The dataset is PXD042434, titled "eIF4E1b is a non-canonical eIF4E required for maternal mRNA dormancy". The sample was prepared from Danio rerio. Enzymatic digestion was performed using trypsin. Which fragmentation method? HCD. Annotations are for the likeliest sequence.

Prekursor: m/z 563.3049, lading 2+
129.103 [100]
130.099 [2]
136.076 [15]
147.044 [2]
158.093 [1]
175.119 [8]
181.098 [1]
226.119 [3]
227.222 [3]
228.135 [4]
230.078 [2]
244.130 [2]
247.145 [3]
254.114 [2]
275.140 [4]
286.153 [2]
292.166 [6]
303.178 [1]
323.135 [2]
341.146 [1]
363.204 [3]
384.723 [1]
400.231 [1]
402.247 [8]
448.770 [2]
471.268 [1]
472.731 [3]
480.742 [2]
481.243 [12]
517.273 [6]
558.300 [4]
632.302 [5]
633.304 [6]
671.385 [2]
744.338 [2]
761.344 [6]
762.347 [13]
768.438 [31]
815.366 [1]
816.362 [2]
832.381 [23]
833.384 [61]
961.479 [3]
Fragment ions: 175.119 = y1 +R | 400.231 = y4 +GPA | 471.268 = y5 +A | 558.300 = y6 +S | 671.385 = y7 +L | 768.438 = y8 +P | 384.723 = y8²⁺ | 448.770 = y9²⁺ +K | 230.078 = b2 +ND | 158.093 = y1-NH3 | 341.146 = b3-NH3
Interpretation: NDKPLSAGPAR (prob. 0.99)
Modified residues: none
Formula: C47H80N16O16
Error: +1.3 ppm
Cleavages seen: 7 of 10
Protein: Eukaryotic translation initiation factor 4 gamma 3 isoform X1 (eif4g3b, A0AC58IL91)
Species: Danio rerio
Observed mass: 1124.595 Da
Residues the ladder does not order: N1-D2, G8-A10
Probably co-isolated: YKAEDDVQR [z=2] - 292.166 = b2 | 303.178 = y2 | 363.204 = b3 | 402.247 = y3 | 517.273 = y4 | 632.302 = y5 | 761.344 = y6 | 832.381 = y7